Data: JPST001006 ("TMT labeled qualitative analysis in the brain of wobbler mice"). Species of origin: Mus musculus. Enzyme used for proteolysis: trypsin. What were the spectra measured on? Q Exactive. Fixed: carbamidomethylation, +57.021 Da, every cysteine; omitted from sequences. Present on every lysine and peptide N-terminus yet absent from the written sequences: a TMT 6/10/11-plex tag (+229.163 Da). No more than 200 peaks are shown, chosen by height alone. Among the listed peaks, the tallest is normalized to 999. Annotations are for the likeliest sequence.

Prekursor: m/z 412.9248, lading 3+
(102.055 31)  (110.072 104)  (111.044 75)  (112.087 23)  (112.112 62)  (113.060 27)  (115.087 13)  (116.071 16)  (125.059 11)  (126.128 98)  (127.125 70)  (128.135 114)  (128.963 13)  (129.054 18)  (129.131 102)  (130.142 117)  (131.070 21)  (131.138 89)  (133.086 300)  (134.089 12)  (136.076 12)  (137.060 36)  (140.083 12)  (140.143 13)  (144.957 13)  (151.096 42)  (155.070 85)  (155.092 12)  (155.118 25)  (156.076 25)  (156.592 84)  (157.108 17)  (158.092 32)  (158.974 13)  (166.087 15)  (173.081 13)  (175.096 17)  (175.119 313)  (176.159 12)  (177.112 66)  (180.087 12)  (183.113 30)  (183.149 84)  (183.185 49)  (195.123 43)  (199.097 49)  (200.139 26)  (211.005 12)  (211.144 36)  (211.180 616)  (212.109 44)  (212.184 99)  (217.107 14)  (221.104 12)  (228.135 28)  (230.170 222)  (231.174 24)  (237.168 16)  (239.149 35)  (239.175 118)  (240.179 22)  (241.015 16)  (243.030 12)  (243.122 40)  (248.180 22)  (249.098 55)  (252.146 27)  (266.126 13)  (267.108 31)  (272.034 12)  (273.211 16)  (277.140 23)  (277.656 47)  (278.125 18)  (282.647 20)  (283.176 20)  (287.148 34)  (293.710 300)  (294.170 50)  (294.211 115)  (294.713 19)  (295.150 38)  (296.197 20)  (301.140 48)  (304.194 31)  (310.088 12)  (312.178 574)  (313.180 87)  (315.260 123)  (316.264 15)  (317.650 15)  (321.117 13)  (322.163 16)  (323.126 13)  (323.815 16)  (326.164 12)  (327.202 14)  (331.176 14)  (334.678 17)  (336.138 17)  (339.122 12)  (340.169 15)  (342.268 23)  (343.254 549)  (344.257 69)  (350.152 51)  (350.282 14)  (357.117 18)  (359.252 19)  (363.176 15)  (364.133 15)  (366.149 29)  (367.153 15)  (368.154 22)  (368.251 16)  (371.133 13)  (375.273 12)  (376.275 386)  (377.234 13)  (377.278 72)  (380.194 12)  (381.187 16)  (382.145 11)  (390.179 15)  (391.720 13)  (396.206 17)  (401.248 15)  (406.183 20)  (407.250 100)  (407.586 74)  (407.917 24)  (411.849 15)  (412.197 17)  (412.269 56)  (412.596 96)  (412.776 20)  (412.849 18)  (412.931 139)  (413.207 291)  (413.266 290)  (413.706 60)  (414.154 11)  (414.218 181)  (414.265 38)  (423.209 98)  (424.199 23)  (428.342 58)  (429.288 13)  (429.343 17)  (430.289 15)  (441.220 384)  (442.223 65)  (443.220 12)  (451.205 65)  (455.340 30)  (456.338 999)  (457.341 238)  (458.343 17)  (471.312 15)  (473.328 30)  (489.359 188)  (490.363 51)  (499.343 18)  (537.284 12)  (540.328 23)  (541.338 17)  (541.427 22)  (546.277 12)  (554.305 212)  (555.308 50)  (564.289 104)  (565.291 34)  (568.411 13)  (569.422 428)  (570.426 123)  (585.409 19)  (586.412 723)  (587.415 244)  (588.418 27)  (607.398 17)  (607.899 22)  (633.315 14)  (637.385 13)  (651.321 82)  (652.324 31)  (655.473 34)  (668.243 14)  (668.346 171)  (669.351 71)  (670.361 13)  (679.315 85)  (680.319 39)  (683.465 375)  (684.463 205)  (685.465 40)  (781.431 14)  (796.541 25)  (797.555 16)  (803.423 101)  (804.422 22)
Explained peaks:
Imm-E 102.055
Imm-H 110.072
Imm-R-NH3 112.087
tag reporter 126.128
tag reporter 127.125
tag reporter 128.135
tag reporter 129.131
tag reporter 130.142
tag reporter 131.138
y2^2 156.592
y1-H2O 157.108
y1-NH3 158.092
y1 175.119
internal LN-CO 200.139
y3-H2O^2 212.109
internal LN 228.135
whole tag 230.170
whole tag 13C 231.174
internal EH-H2O 249.098
internal EH 267.108
y4^2 277.656
y2-H2O 294.170
y2-NH3 295.150
y2 312.178
y2 13C 313.180
a1 315.260
a1 13C 316.264
y5-NH3^2 326.164
y5^2 334.678
b1 343.254
b1 13C 344.257
internal IEH 380.194
p-NH3^3 407.250
p-NH3^3 13C 407.586
p-NH3^3 13C2 407.917
y3-H2O 423.209
a2 428.342
a2 13C 429.343
y3 441.220
y3 13C 442.223
b2 456.338
b2 13C 457.341
b2 13C2 458.343
a3 541.427
y4 554.305
y4 13C 555.308
b3 569.422
b3 13C 570.426
y5-NH3 651.321
y5-NH3 13C 652.324
a4 655.473
y5 668.346
y5 13C 669.351
b4 683.465
b4 13C 684.463
b4 13C2 685.465
y6 781.431
Rank 1: ILLNIEHR - high
Mods: only the fixed ones; Elemental formula: C53[13C]4H98N15[15N]O14; Calculated monoisotopic mass: 1235.7553 Da; Precursor mass error: -2.2 ppm; Bond coverage: 7 of 7; Order not shown by the fragments: none